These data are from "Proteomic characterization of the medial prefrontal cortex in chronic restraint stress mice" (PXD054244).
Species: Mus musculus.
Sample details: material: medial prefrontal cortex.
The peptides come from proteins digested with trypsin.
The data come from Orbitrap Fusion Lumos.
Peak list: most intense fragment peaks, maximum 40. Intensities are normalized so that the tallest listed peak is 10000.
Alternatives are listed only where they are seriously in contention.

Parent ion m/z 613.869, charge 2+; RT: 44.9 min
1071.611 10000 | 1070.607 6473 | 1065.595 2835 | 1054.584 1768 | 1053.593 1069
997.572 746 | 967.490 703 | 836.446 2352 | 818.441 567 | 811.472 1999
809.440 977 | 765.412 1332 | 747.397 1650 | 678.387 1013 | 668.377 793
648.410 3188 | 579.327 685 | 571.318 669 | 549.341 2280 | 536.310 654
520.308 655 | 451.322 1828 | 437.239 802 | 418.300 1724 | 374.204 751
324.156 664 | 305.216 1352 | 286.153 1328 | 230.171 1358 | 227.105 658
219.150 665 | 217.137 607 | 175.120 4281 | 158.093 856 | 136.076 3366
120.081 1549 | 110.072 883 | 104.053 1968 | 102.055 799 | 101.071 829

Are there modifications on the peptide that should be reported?
Yes. Reportable: a TMTpro tag on the N-terminus.

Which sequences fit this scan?
[TMTpro]-LMVYLQR
Probability: 98%

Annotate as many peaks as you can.
175.120 [y1 +R] | 579.327 [y4 +YLQ] | 809.440 [y6 +MV] | 418.300 [b1 +[TMTpro]-L] | 549.341 [b2 +M] | 648.410 [b3 +V] | 811.472 [b4 +Y] | 158.093 [y1-NH3] | 286.153 [y2-NH3] | 101.071 [immonium Q] | 104.053 [immonium M] | 136.076 [immonium Y] | 305.216 [tag ion]